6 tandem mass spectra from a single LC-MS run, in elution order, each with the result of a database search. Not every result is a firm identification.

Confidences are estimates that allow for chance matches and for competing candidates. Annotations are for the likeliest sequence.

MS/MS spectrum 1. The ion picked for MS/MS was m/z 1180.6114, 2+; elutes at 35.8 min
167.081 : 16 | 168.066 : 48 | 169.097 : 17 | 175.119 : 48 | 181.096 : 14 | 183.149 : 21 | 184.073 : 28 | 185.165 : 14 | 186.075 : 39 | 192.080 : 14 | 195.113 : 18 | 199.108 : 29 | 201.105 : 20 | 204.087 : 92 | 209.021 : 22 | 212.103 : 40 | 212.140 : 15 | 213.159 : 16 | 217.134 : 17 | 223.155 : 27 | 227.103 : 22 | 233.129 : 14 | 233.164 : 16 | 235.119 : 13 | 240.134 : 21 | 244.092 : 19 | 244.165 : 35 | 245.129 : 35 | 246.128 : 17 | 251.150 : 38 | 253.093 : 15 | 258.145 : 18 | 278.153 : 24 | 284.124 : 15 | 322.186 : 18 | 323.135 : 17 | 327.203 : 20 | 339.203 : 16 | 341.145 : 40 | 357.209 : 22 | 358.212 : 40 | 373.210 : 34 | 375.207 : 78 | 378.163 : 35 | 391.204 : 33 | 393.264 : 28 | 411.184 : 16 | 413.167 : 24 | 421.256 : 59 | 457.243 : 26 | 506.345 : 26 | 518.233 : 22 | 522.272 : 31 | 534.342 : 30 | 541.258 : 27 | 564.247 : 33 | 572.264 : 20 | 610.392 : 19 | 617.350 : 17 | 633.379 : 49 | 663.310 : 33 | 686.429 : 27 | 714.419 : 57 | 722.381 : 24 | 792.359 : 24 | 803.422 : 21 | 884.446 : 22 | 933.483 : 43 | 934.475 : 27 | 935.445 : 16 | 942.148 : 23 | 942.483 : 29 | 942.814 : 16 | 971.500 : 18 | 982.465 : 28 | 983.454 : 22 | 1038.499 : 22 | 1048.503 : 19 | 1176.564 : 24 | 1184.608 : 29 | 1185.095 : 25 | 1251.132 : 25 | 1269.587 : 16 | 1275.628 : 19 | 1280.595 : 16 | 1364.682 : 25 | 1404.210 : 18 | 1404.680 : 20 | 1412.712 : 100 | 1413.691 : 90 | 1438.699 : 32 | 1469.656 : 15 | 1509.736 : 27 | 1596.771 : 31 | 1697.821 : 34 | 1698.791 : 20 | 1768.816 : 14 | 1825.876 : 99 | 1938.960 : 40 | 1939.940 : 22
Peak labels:
mz,ion
175.119,y1
393.264,a4
421.256,b4
506.345,a5
534.342,b5
633.379,y5
933.483,y8
1048.503,y9
1176.564,y10
1275.628,y11
1438.699,y12
1509.736,y13
1596.771,y14
1697.821,y15
1825.876,y17
1938.960,y18
Candidates, best first:
* GIIHLGATSAYVQDNADLLTMR as its M+1 isotope 99%
Mods: none
Formula: C102H167N29O33S
Precursor neutral mass: 2359.208 Da (M+1 peak)

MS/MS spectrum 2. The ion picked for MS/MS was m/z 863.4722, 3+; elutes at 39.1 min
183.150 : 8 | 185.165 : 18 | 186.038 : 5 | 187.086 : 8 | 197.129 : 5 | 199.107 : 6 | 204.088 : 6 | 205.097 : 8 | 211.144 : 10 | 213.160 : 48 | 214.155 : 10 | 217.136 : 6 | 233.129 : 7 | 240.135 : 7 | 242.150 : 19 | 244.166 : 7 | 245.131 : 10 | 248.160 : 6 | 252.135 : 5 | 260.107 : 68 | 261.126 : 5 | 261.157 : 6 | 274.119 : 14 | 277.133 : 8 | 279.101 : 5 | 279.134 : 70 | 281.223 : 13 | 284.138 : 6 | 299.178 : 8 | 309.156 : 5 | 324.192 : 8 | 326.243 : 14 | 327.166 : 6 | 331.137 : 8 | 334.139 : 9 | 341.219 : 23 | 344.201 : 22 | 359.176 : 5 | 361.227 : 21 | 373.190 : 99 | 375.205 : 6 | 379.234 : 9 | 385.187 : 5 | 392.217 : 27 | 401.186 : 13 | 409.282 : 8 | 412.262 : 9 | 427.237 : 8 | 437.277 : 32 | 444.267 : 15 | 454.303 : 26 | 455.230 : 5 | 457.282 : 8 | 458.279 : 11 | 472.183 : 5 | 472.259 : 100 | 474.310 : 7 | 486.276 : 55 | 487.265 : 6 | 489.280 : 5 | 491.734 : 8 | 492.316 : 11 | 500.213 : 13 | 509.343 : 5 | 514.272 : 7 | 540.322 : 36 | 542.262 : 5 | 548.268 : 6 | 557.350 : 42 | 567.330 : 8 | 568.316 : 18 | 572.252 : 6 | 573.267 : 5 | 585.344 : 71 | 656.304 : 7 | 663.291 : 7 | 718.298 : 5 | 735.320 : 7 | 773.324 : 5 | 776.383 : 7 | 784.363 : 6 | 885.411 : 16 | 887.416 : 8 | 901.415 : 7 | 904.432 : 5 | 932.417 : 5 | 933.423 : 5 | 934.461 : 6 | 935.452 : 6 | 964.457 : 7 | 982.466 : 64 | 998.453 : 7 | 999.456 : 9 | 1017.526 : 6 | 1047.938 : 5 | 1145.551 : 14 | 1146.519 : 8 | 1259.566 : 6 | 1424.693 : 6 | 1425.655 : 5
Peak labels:
mz,ion
199.107,b2
379.234,y6 2+
885.411,b8
964.457,b9-H2O
982.466,b9
Candidates, best first:
* PTLVC(cam)EGQPLRTEHVIVVMPRR as its M+1 isotope 35%
Precursor neutral mass: 2587.395 Da (M+1 peak)

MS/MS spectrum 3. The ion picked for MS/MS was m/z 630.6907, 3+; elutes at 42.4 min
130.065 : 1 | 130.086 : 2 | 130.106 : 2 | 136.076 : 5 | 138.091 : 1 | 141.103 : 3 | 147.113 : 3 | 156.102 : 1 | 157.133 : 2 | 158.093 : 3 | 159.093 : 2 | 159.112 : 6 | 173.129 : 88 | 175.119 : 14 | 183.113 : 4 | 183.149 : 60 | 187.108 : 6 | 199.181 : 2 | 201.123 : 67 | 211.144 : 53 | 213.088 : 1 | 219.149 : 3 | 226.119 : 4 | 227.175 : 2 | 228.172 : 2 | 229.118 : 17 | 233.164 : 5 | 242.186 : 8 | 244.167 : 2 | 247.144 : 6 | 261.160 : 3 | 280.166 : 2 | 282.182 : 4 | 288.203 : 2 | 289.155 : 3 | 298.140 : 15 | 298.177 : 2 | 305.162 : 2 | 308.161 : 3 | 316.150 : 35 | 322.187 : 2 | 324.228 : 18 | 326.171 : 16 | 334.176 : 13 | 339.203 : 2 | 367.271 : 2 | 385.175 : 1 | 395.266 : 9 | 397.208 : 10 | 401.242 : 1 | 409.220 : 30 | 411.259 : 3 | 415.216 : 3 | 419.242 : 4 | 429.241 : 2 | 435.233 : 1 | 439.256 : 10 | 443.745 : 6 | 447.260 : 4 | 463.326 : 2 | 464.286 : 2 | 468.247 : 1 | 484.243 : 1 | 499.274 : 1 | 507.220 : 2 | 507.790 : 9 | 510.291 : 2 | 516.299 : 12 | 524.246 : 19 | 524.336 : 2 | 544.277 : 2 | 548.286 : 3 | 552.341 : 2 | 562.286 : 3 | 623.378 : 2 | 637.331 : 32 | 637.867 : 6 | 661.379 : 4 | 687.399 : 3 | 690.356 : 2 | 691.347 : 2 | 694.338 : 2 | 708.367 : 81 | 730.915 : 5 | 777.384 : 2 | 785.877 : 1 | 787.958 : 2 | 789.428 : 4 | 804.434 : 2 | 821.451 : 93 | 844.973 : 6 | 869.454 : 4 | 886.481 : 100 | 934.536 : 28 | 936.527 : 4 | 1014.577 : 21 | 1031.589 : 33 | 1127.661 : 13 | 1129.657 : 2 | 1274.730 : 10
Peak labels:
mz,ion
158.093,y1-NH3
173.129,a2
175.119,y1
183.113,b2-H2O
201.123,b2
288.203,y2
298.140,b3-H2O
316.150,b3
322.187,y5-H2O 2+
334.176,SVF internal
339.203,PQL internal
415.216,DLSV internal
419.242,y3
435.233,y7-NH3 2+
443.745,y7 2+
447.260,LSVF internal
468.247,PQLE internal
499.274,y8-NH3 2+
507.790,y8 2+
548.286,y4
637.867,y10 2+
687.399,y11 2+
730.915,y12 2+
789.428,y6
844.973,y14 2+
869.454,y7-NH3
886.481,y7
1014.577,y8
1127.661,y9
1274.730,y10
Candidates, best first:
* SIDLSVFLKPQLEMLR as its M+1 isotope 99%
Mods: none
Formula: C86H145N21O24S
Precursor neutral mass: 1889.050 Da (M+1 peak)

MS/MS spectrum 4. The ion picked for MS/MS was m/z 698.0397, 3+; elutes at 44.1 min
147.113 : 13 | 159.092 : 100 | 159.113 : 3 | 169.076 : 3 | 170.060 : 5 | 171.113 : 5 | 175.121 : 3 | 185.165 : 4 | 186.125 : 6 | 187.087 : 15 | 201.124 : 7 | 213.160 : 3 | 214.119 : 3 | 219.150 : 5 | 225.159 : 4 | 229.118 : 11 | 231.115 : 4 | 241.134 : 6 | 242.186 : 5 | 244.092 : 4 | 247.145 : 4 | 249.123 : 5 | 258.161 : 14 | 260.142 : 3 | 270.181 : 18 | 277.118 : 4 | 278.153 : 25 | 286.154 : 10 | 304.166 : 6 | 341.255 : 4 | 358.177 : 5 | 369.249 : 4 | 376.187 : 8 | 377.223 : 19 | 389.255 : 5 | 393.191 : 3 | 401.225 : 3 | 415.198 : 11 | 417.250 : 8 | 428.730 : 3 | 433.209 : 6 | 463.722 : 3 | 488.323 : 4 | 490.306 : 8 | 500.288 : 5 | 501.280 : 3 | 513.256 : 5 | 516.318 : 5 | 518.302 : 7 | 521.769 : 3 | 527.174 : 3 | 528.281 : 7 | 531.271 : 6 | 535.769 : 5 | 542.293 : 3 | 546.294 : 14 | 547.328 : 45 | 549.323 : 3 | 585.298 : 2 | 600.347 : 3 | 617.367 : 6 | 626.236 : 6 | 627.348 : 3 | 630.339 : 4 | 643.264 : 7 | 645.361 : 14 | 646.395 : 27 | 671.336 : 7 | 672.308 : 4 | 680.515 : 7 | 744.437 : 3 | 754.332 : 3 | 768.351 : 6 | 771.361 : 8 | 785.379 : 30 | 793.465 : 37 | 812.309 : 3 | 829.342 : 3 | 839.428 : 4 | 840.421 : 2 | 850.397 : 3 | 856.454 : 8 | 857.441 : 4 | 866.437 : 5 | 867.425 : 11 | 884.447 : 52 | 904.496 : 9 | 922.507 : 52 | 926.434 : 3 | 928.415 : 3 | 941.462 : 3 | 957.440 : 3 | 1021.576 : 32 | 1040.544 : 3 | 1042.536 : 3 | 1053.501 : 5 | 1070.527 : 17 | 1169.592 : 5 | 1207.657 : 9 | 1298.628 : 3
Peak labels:
mz,ion
147.113,y1
159.092,immonium W
171.113,GL internal
185.165,LV-CO internal
186.125,KG internal
201.124,VE-CO internal
213.160,LV internal
214.119,NV internal
219.150,FV-CO internal
225.159,b2-NH3
229.118,VE internal
231.115,VM internal
242.186,b2
244.092,NE internal
247.145,FV internal
249.123,EF-CO internal
258.161,VW-CO internal
260.142,y2-H2O
270.181,VGL internal
277.118,EF internal
278.153,y2
286.154,VW internal
304.166,FVG internal
358.177,VEF-H2O internal
369.249,VGLV internal
376.187,VEF internal
377.223,y3
393.191,b7 2+
401.225,GLVM internal
415.198,WVE internal
417.250,FVGL internal
433.209,EFVG internal
490.306,y4
535.769,b9 2+
542.293,b5
547.328,y5
585.298,b10 2+
646.395,y6
671.336,b6
768.351,b7-NH3
785.379,b7
793.465,y7
856.454,a8
866.437,b8-H2O
867.425,b8-NH3
884.447,b8
904.496,y8-H2O
922.507,y8
1021.576,y9
1042.536,a9
1053.501,b9-NH3
1070.527,b9
1169.592,b10
1207.657,y10
1298.628,b11
Candidates, best first:
* LKGNEENVWVEFVGLVMK as its M+1 isotope 99%
Mods: none
Formula: C96H151N23O27S
Precursor neutral mass: 2091.097 Da (M+1 peak)

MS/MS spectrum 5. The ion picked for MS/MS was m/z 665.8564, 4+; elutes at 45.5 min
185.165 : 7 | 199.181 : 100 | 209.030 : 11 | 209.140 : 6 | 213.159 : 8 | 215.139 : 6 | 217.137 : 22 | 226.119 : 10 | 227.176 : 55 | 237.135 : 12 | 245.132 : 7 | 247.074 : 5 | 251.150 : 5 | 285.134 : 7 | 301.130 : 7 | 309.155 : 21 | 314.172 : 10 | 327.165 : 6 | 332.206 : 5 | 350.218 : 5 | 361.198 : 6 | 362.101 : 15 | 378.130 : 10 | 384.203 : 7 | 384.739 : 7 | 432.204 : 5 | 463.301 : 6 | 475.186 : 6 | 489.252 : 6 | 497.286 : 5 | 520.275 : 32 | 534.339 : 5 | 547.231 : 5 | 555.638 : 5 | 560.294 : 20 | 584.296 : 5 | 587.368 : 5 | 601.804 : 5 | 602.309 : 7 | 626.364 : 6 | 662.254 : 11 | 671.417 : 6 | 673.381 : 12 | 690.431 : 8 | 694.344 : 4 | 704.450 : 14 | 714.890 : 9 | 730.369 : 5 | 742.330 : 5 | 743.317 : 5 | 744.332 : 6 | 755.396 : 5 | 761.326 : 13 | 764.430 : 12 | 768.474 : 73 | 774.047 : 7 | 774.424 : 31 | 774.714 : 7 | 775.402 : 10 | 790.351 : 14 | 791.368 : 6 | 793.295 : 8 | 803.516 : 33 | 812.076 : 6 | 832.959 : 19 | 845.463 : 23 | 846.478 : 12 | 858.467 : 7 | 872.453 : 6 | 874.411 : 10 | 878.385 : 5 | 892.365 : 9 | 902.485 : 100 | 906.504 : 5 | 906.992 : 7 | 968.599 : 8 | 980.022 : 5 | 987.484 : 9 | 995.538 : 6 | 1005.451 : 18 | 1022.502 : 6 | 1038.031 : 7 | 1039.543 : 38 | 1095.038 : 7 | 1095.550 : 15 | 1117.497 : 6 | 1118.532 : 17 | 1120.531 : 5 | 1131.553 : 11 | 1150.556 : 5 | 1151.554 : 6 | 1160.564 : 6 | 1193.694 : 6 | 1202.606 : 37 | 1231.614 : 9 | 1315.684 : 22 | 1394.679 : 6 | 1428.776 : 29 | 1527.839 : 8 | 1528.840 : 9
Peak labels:
mz,ion
185.165,VL-CO internal
199.181,a2
209.140,HV-CO internal
213.159,VL internal
215.139,TI internal
227.176,b2
237.135,HV internal
245.132,y3 2+
247.074,MD internal
285.134,FH internal
301.130,YH internal
350.218,HVL internal
361.198,y2
362.101,MDD internal
378.130,DDF internal
384.203,FHV internal
432.204,FFH internal
463.301,HVLI internal
475.186,LMDD internal
489.252,y3
497.286,FHVL internal
520.275,y9 2+
547.231,DFFH internal
555.638,y14 3+
560.294,y4
601.804,y10 2+
602.309,y10 2+ iso1
673.381,y5
714.890,y12 2+
730.369,y18 3+
764.430,y13 2+
774.047,y19 3+
774.424,y6
832.959,y14 2+
845.463,y7
902.485,y8
980.022,y16 2+
1039.543,y9
1095.038,y18 2+
1151.554,y19-H2O 2+
1160.564,y19 2+
1202.606,y10
1231.614,b10
1315.684,y11
1428.776,y12
1527.839,y13
1528.840,y13 iso1
Candidates, best first:
* ILLMDDFFHVLIYHGATIAQWR as its M+1 isotope 99%
Mods: none
Formula: C127H187N31O30S
Precursor neutral mass: 2659.396 Da (M+1 peak)

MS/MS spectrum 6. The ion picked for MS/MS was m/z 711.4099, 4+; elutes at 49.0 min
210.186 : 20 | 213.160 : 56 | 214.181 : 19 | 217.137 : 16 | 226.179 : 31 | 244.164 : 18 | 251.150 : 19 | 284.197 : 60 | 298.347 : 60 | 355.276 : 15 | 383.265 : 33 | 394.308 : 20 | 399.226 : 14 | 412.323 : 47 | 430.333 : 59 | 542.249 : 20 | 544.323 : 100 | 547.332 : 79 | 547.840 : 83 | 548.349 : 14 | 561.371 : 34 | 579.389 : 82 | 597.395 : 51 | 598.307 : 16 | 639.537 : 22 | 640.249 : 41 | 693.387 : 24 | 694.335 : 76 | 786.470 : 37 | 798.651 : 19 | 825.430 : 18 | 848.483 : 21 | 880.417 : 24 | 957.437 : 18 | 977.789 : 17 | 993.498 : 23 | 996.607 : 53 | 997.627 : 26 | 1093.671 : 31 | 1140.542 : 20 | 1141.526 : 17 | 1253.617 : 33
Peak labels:
mz,ion
213.160,b2
284.197,b3
383.265,b4
547.332,y10 2+
786.470,y7
996.607,y9
1093.671,y10
Candidates, best first:
* IVAVIGAVVDVHFEEGLPPILNALEVK as its M+1 isotope 60%
Precursor neutral mass: 2841.610 Da (M+1 peak)

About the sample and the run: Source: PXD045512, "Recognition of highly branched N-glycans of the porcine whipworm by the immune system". The material is from Trichuris suis. enzyme=trypsin. Run on Q Exactive.